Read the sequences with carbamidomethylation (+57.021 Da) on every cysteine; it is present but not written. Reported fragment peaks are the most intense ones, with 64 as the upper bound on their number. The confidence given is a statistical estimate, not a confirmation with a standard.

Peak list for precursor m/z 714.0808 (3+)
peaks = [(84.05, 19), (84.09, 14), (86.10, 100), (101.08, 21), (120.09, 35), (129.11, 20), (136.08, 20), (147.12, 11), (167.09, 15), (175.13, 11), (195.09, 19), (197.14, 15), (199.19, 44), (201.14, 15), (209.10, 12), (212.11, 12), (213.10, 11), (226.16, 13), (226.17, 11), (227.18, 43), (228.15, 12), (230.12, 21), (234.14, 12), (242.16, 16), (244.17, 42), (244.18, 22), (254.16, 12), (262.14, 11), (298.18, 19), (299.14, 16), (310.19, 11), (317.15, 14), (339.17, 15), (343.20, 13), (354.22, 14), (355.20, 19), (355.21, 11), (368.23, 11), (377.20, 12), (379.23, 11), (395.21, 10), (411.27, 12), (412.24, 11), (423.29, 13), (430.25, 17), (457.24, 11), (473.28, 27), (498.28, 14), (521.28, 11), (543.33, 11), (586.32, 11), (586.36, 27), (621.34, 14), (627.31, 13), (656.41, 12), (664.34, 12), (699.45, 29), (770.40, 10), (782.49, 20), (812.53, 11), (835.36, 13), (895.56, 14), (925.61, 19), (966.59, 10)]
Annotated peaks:
129.11,y1-H2O
226.16,y2-H2O
227.18,b2
244.17,y2
298.18,internal-PSL
299.14,internal-NPS
317.15,internal-STQ
343.20,internal-TQI
354.22,y3-H2O
355.20,y3-NH3
411.27,internal-PSLL
457.24,internal-TQIN
473.28,y4
543.33,b5
586.36,y5
656.41,b6
699.45,y6
812.53,y7
925.61,y8
Best candidate: ILSTQINFNPSLLLLTQPK
Match probability: 99%
PTMs: none
Chemical formula: C99H166N24O28
Theoretical neutral mass: 2139.2303 Da
Precursor error: -4.6 ppm
Bond coverage: 9 of 18
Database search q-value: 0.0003
Precursor neutral mass: 2139.221 Da
Order taken from the database: S3-Q5, N7-S11, T16-Q17, P18-K19

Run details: Recorded for this sample: organism: Helicobacter pylori. The digestion used trypsin.